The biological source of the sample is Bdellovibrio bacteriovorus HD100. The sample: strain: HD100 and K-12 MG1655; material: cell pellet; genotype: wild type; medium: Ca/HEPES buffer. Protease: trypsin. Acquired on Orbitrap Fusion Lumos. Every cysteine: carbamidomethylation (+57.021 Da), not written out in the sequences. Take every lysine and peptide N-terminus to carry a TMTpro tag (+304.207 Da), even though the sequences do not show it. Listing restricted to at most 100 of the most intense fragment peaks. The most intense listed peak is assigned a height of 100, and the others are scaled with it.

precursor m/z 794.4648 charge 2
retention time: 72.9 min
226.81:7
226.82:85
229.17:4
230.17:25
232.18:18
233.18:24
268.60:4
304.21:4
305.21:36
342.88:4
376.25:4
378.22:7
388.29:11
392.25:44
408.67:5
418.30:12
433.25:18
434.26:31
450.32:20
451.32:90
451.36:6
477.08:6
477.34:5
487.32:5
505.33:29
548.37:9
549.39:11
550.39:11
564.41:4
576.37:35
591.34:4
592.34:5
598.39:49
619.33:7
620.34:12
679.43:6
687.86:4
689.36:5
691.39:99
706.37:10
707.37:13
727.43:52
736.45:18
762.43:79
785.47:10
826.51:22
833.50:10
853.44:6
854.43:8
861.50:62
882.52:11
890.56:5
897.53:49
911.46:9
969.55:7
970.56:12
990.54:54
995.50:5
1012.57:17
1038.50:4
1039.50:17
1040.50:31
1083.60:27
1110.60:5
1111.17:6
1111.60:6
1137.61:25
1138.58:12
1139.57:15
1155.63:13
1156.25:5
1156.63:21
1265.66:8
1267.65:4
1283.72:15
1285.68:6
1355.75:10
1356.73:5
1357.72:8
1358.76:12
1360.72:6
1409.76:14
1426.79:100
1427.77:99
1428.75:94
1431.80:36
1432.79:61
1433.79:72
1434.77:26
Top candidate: SLADAVEFK
How sure: 99%
Mass error: -0.9 ppm; Intensity explained: 39%; Bonds covered: 8 of 8; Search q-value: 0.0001; Species: Bdellovibrio bacteriovorus; Measured neutral mass: 1586.915 Da; Stretches of unproven order: none
Assigned peaks:
- 305.21: whole tag
- 392.25: b1+
- 451.32: y1+
- 477.34: a2+
- 487.32: b2-H2O+
- 505.33: b2+
- 548.37: a3+
- 576.37: b3+
- 598.39: y2+
- 691.39: b4+
- 727.43: y3+
- 762.43: b5+
- 785.47: parent-H2O++
- 833.50: a6+
- 861.50: b6+
- 897.53: y5+
- 990.54: b7+
- 1083.60: y7+
- 1137.61: b8+
Probably mixed in: EWSFGEVK, 2+, precursor 795.44. Ions: y2+ 550.39, b2+ 620.34, y3+ 679.43, b3+ 707.37, y4+ 736.45, b4+ 854.43, b5+ 911.46, y6+ 970.56, b6+ 1040.50, b7+ 1139.57, y7+ 1156.63